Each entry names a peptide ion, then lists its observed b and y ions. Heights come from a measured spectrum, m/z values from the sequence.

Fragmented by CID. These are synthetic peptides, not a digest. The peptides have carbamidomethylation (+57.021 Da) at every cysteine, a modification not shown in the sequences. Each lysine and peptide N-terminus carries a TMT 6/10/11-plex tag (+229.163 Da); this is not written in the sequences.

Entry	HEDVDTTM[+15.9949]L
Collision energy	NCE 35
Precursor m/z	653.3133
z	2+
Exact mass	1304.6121
m/z | intensidad | asignación
:-: | :-: | :-:
279.137 | 7 | y2
367.229 | 1 | b1
380.185 | 4 | y3
463.724 | 5 | b6²⁺
481.233 | 2 | y4
496.272 | 9 | b2
514.248 | 9 | b7²⁺
587.766 | 45 | b8²⁺
596.260 | 100 | y5
611.299 | 2 | b3
710.367 | 5 | b4
825.394 | 5 | b5
926.442 | 11 | b6
1027.489 | 10 | b7
//

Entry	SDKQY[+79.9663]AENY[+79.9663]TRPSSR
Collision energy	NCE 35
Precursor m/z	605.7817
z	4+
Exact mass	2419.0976
m/z | intensidad | asignación
:-: | :-: | :-:
175.119 | 5 | y1
201.450 | 1 | y5³⁺
223.622 | 3 | y4²⁺
262.151 | 3 | y2
301.672 | 6 | y5²⁺
316.143 | 2 | y7³⁺
317.202 | 6 | b1
349.183 | 2 | y3
352.196 | 21 | y6²⁺
395.247 | 15 | b3²⁺
397.171 | 1 | y9³⁺
420.850 | 1 | y10³⁺
432.229 | 61 | b2
446.236 | 61 | y4
459.276 | 18 | b4²⁺
473.711 | 14 | y7²⁺
501.860 | 4 | y11³⁺
530.732 | 75 | y8²⁺
544.547 | 10 | y12³⁺
595.253 | 16 | y9²⁺
616.310 | 13 | b6²⁺
630.772 | 26 | y10²⁺
658.964 | 39 | b11³⁺
663.633 | 100 | y13³⁺
680.831 | 80 | b7²⁺
691.315 | 3 | b12³⁺
701.975 | 19 | y14³⁺
703.385 | 3 | y6
720.325 | 2 | b13³⁺
737.853 | 52 | b8²⁺
749.336 | 47 | b14³⁺
752.287 | 11 | y11²⁺
789.487 | 2 | b3
816.316 | 3 | y12²⁺
859.367 | 13 | b9²⁺
909.891 | 4 | b10²⁺
917.546 | 4 | b4
946.414 | 2 | y7
987.942 | 1 | b11²⁺
994.945 | 1 | y13²⁺
1036.468 | 2 | b12²⁺
1060.457 | 3 | y8
//

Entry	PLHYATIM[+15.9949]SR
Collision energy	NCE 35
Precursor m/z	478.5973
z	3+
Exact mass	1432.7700
m/z | intensidad | asignación
:-: | :-: | :-:
175.119 | 3 | y1
262.151 | 4 | y2
289.187 | 85 | b3²⁺
312.163 | 3 | y5²⁺
370.718 | 78 | b4²⁺
406.237 | 81 | b5²⁺
409.186 | 11 | y3
429.213 | 7 | y7²⁺
440.307 | 67 | b2
456.761 | 99 | b6²⁺
497.742 | 4 | y8²⁺
513.303 | 3 | b7²⁺
522.270 | 19 | y4
554.284 | 2 | y9²⁺
577.366 | 100 | b3
586.820 | 6 | b8²⁺
623.318 | 80 | y5
630.336 | 23 | b9²⁺
694.355 | 73 | y6
740.429 | 2 | b4
857.419 | 28 | y7
//

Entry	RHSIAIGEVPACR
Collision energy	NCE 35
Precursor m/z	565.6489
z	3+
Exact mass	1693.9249
m/z | intensidad | asignación
:-: | :-: | :-:
175.119 | 4 | y1
203.597 | 1 | y3²⁺
252.123 | 5 | y4²⁺
262.169 | 1 | b2²⁺
305.685 | 7 | b3²⁺
335.150 | 2 | y2
362.227 | 9 | b4²⁺
386.271 | 4 | b1
397.745 | 38 | b5²⁺
406.187 | 3 | y3
454.287 | 34 | b6²⁺
482.798 | 17 | b7²⁺
486.750 | 10 | y9²⁺
503.239 | 64 | y4
543.292 | 2 | y10²⁺
547.319 | 100 | b8²⁺
586.808 | 1 | y11²⁺
596.854 | 40 | b9²⁺
602.308 | 23 | y5
610.362 | 2 | b3
645.380 | 4 | b10²⁺
655.338 | 4 | y12²⁺
680.899 | 15 | b11²⁺
723.446 | 4 | b4
731.350 | 9 | y6
760.914 | 7 | b12²⁺
788.372 | 38 | y7
794.483 | 7 | b5
901.456 | 8 | y8
907.568 | 2 | b6
972.493 | 7 | y9
1093.632 | 3 | b8
1172.609 | 1 | y11
1192.700 | 1 | b9
//

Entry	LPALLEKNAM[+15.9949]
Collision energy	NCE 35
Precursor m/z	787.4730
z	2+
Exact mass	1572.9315
m/z | intensidad | asignación
:-: | :-: | :-:
343.254 | 62 | b1
612.410 | 15 | b7²⁺
616.350 | 15 | y9²⁺
624.428 | 15 | b4
669.431 | 31 | b8²⁺
704.950 | 54 | b9²⁺
708.391 | 15 | y4
737.512 | 15 | b5
837.434 | 8 | y5
866.555 | 15 | b6
950.518 | 15 | y6
1231.692 | 100 | y9
//

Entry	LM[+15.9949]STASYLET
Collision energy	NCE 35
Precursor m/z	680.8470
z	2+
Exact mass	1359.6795
m/z | intensidad | asignación
:-: | :-: | :-:
249.108 | 12 | y2
343.254 | 24 | b1
362.192 | 12 | y3
490.290 | 18 | b2
525.255 | 18 | y4
577.322 | 12 | b3
612.288 | 53 | y5
749.406 | 35 | b5
836.439 | 35 | b6
999.502 | 94 | b7
1018.440 | 12 | y9
1112.586 | 100 | b8
//

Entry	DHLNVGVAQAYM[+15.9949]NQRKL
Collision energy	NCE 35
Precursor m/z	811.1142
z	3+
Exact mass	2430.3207
m/z | intensidad | asignación
:-: | :-: | :-:
345.197 | 29 | b1
617.841 | 14 | b10²⁺
709.383 | 14 | b4
773.519 | 29 | y4
783.935 | 100 | y11²⁺
887.562 | 29 | y5
919.001 | 14 | y14²⁺
1035.578 | 14 | b8
1044.073 | 14 | y16²⁺
//

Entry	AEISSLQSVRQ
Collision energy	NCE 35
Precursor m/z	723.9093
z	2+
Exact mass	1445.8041
m/z | intensidad | asignación
:-: | :-: | :-:
301.207 | 23 | b1
303.178 | 3 | y2
402.246 | 19 | y3
409.230 | 2 | y7²⁺
430.250 | 76 | b2
452.746 | 2 | y8²⁺
489.278 | 16 | y4
509.288 | 4 | y9²⁺
543.334 | 35 | b3
573.809 | 3 | y10²⁺
617.337 | 15 | y5
630.366 | 93 | b4
650.875 | 100 | b10²⁺
717.398 | 11 | b5
730.421 | 9 | y6
817.453 | 20 | y7
830.482 | 22 | b6
904.485 | 57 | y8
958.541 | 42 | b7
1017.569 | 59 | y9
1045.573 | 16 | b8
1144.641 | 9 | b9
1146.611 | 38 | y10
1300.742 | 2 | b10
//

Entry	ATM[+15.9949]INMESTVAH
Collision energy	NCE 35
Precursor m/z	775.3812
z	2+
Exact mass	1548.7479
m/z | intensidad | asignación
:-: | :-: | :-:
227.114 | 15 | y2
301.207 | 4 | b1
326.182 | 4 | y3
402.255 | 4 | b2
427.230 | 4 | y4
514.262 | 15 | y5
549.290 | 19 | b3
643.305 | 4 | y6
662.374 | 27 | b4
888.388 | 4 | y8
907.458 | 19 | b6
1036.500 | 42 | b7
1123.532 | 12 | b8
1224.580 | 19 | b9
1323.649 | 50 | b10
1394.686 | 100 | b11
//

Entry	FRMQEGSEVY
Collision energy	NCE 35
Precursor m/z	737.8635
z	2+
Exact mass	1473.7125
m/z | intensidad | asignación
:-: | :-: | :-:
461.244 | 10 | b5²⁺
489.755 | 2 | b6²⁺
533.340 | 8 | b2
597.792 | 100 | b8²⁺
647.327 | 52 | b9²⁺
664.380 | 1 | b3
792.439 | 2 | b4
921.481 | 2 | b5
978.503 | 1 | b6
1065.535 | 2 | b7
1098.488 | 1 | y9
1194.578 | 10 | b8
1293.646 | 2 | b9
//